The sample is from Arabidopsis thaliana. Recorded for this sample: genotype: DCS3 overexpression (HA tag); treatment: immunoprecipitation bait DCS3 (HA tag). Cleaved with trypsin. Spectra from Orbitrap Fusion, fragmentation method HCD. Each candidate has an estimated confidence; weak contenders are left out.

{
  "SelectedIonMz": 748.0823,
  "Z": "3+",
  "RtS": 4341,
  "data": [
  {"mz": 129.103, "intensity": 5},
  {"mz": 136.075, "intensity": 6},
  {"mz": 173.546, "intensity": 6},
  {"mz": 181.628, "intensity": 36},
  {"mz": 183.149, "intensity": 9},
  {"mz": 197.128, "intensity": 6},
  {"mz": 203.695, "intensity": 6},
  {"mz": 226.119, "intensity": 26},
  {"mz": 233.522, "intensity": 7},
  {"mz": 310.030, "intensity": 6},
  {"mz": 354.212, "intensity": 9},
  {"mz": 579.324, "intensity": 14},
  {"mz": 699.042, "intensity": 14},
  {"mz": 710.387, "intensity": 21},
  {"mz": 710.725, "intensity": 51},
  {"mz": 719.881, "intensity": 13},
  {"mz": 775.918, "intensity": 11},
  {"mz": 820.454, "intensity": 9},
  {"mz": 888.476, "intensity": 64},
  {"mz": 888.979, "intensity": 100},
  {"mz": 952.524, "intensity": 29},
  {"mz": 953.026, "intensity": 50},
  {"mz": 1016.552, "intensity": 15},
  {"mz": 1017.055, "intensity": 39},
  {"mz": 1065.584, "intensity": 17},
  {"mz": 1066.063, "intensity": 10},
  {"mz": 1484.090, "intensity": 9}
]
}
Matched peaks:
m/z 136.075: immonium Y
m/z 183.149: a2
m/z 354.212: internal PQK
m/z 579.324: y5
m/z 710.387: y19+++
m/z 710.725: y19+++ isotope
m/z 775.918: b14++
m/z 888.476: y16++
m/z 888.979: y16++ isotope
m/z 952.524: y17++
m/z 953.026: y17++ isotope
m/z 1016.552: y18++
Peptide call: IPQKPVRPVDEYGALIYAGR
Est. probability: 0.90
Competing matches: none
Modifications: none
Theoretical neutral mass: 2241.2270 Da
Bonds covered: 6 of 19
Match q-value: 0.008
Stretches of unproven order: P5-A14, I16-R20